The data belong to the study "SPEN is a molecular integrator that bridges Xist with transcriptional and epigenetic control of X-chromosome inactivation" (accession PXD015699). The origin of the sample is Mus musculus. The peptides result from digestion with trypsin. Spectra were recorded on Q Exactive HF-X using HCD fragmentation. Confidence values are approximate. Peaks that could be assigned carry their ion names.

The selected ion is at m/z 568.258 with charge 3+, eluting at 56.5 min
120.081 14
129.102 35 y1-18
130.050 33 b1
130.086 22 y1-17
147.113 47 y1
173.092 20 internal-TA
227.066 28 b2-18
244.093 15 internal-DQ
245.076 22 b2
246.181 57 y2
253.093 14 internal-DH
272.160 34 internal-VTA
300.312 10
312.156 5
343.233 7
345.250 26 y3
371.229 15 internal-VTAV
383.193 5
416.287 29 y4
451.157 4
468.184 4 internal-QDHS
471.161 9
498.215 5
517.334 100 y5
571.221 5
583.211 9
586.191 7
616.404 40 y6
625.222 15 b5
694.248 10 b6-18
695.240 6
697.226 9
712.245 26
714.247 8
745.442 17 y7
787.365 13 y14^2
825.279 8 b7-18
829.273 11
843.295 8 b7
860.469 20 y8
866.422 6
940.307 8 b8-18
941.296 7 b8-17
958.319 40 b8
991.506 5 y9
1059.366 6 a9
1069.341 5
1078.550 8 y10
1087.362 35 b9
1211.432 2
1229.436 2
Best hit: [Acetyl]-SDQDHSMDEVTAVVK
How sure: almost certain
Chemical formula: C69H111N19O29S; Share of listed intensity explained: 83%; Bonds covered: 12 of 14; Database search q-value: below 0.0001; Source protein: Transcription factor Sp1 (Sp1, O89090); Protein positions: 2-16; Protein's organism: Mus musculus; Neutral mass: 1701.752 Da; Order not fixed by the main ion series: Q3-H5